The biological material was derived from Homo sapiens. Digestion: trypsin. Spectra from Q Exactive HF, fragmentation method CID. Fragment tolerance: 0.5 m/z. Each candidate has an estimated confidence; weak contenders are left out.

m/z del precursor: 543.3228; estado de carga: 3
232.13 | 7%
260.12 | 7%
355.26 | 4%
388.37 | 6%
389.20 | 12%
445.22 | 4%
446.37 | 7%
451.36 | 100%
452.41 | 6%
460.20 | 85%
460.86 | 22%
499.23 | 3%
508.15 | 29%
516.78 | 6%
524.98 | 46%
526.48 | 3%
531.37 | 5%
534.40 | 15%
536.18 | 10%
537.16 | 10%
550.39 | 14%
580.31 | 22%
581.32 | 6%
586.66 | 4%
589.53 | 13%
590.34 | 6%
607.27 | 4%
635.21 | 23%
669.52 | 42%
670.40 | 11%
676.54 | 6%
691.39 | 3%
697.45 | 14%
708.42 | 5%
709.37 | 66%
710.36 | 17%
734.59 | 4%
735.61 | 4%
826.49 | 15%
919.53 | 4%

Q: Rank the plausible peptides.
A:
* FEK[TMTpro]PLEEK[TMTpro], 98%

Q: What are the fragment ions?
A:
- y1, 451.36
- y2, 580.31
- y6++, 676.54
- b6++, 524.98
- b7++, 589.53
- y5++ or b5++, 460.20
- y3 or b3, 709.37
- y1 13C, 452.41
- y2 13C, 581.32

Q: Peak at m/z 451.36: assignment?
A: The peak at m/z 451.36 is the ion y1, which here means the last residue (K), charge 1+.

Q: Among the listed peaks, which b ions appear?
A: b6 and b7.

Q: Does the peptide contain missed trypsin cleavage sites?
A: None were missed.